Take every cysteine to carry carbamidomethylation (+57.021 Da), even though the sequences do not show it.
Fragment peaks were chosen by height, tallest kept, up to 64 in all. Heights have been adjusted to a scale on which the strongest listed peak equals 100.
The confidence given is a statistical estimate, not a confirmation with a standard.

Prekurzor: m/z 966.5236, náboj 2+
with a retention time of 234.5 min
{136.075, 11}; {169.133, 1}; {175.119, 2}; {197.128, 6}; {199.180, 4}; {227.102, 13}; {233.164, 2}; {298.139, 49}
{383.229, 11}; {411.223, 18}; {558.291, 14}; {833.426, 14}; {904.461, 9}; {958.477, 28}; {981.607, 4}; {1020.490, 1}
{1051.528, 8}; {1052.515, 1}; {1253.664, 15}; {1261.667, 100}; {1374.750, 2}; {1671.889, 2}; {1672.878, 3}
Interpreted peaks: 175.119 = y(1), 227.102 = internal PE, 233.164 = a(2), 298.139 = internal PEA, 411.223 = internal IPEA, 558.291 = b(5), 833.426 = y(7), 904.461 = y(8), 1051.528 = y(9), 1261.667 = y(11), 1374.750 = y(12), 1671.889 = y(15), 1672.878 = y(15) isotope
Sequence: FIPEALPLFAPNVNSFR
Reliability: 90%
Chemical formula: C93H138N22O23
Error: +1.1 ppm
Matched intensity: 74%
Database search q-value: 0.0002
From protein: Glutamylpolyamine synthetase (spuB, Q88CJ7)
Precursor neutral mass: 1931.033 Da
Order taken from the database: F1-I2, P3-A5, P7-L8, P11-F16

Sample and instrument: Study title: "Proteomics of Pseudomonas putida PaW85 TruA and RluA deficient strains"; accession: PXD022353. The specimen is from Pseudomonas putida KT2440. Recorded for this sample: strain: PaW85 (KT2440 isogenic); material: whole cells; genotype: wild type; medium: M9 glucose + casamino acids; time: mid-log phase. The peptides come from proteins digested with trypsin. Run on LTQ Orbitrap XL.